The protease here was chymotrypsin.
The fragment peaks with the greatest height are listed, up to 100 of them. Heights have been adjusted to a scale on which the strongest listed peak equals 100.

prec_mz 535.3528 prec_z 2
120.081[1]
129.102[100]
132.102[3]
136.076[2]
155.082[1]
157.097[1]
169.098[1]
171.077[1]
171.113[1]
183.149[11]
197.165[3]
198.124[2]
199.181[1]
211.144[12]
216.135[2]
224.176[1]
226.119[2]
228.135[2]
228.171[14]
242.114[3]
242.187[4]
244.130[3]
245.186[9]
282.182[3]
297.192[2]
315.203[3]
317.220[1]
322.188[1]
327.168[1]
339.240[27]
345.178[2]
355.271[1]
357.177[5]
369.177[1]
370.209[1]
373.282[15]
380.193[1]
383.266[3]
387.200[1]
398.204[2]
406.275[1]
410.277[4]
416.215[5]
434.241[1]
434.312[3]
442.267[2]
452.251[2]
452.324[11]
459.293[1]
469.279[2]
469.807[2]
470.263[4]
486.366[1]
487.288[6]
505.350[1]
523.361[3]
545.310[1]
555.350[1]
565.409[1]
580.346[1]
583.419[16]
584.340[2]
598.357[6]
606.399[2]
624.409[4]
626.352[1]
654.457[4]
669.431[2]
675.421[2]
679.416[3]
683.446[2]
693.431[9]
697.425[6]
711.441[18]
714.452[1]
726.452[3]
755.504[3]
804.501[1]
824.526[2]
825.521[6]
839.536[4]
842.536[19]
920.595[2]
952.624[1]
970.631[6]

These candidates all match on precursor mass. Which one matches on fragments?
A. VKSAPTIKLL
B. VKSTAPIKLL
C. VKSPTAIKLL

VKSTAPIKLL, listed as B. Matched b and y ions: 13 for A, 16 for B and 13 for C.

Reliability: 0.99
Ion assignments:
* 132.102 = y1
* 211.144 = b2-NH3
* 228.171 = b2
* 245.186 = y2
* 282.182 = int. API
* 297.192 = b3-H2O
* 315.203 = b3
* 339.240 = int. PIK
* 355.271 = y3-H2O
* 357.177 = int. STAP
* 373.282 = y3
* 410.277 = int. APIK
* 452.324 = int. PIKL
* 459.293 = a5
* 469.279 = b5-H2O
* 469.807 = b9 2+
* 470.263 = b5-NH3
* 486.366 = y4
* 487.288 = b5
* 583.419 = y5
* 584.340 = b6
* 654.457 = y6
* 669.431 = a7
* 679.416 = b7-H2O
* 697.425 = b7
* 755.504 = y7
* 824.526 = y8-H2O
* 825.521 = b8
* 842.536 = y8
* 920.595 = b9-H2O
* 952.624 = y9-H2O
* 970.631 = y9